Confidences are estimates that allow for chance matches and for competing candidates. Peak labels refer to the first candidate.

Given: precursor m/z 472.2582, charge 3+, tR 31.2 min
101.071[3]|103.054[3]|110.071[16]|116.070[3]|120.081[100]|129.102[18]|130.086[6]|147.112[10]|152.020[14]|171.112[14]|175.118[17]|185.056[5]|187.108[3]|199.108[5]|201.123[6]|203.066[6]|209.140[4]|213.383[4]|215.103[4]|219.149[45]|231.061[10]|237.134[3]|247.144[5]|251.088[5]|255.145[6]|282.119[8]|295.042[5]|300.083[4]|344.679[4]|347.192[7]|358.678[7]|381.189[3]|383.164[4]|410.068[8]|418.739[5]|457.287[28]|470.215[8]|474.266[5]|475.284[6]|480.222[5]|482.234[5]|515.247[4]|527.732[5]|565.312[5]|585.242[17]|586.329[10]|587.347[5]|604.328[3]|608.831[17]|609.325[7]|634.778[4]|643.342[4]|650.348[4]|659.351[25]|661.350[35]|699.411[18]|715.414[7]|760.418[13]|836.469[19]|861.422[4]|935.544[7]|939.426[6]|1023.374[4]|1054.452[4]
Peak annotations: y1 +R (175.118), y4 +PGK (457.287), y5 +E (586.329), y6 +L (699.411), y7 +H (836.469), y7^2 (418.739), y8 +V (935.544), y10^2 +GH (565.312), y11^2 +S (608.831), y12^2 +T (659.351), b2 +PT (199.108), b5 +SGH (480.222), b7^2 +VH (358.678), y12-H2O^2 (650.348), a2 (171.112), int. SGH (282.119), int. SGHV (381.189), int. TSGH (383.164), Imm-H (110.071)
Interpretation: PTSGHVHLEPGKR (confidence 99%)
PTMs: none | Theoretical neutral mass: 1413.7477 Da | Share of listed intensity explained: 33% | Cleavages seen: 9 of 12 | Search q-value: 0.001 | Neutral mass: 1413.753 Da | Peptide ends: one end was not made by the enzyme | Order taken from the database: G4-H5, P10-K12

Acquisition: The sample originates from Maribacter sp. MAR_2009_72. Sample details: strain: MAR_2009_72 (DSM 29384); material: cells; medium: HaHa_100V with 0.3 g/L casamino acids; treatment: galactose; dose: 2 g/L; time: harvest at OD600 0.25. Peptides were produced with trypsin as the protease. Instrument = Q Exactive HF; fragmentation = HCD.